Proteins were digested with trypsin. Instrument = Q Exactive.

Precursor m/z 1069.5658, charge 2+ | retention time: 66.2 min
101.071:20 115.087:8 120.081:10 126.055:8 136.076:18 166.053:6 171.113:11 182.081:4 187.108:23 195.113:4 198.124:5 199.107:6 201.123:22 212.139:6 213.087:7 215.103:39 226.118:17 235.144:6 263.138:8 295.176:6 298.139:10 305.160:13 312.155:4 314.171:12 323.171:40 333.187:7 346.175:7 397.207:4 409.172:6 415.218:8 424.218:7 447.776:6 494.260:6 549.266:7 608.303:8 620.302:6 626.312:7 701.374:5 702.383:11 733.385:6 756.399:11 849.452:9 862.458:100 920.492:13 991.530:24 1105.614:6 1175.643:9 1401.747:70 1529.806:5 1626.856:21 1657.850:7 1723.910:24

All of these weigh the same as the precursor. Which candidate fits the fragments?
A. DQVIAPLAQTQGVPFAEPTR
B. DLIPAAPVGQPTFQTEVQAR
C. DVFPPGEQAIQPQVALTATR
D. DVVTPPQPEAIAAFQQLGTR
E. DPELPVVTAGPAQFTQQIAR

D: DVVTPPQPEAIAAFQQLGTR. Matched b and y ions stand at 0 for A, 0 for B, 1 for C, 15 for D and 2 for E.

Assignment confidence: 0.99
Fragment assignments:
* 333.19 = y3
* 702.38 = y6
* 849.45 = y7
* 920.49 = y8
* 991.53 = y9
* 1175.64 = y11
* 1401.75 = y13
* 701.37 = y13^2
* 1529.81 = y14
* 1626.86 = y15
* 1723.91 = y16
* 862.46 = y16^2
* 215.10 = b2
* 314.17 = b3
* 415.22 = b4
* 756.40 = y14-18^2
* 397.21 = b4-18
* 494.26 = b5-18
* 187.11 = a2
* 171.11 = int LG
* 195.11 = int PP
* 198.12 = int PQ-28
* 199.11 = int TP
* 201.12 = int VT
* 226.12 = int PQ
* 298.14 = int PEA
* 323.17 = int PPQ
* 424.22 = int TPPQ
* 549.27 = int PPQPE
* 620.30 = int PPQPEA
* 101.07 = imm(Q)
* 120.08 = imm(F)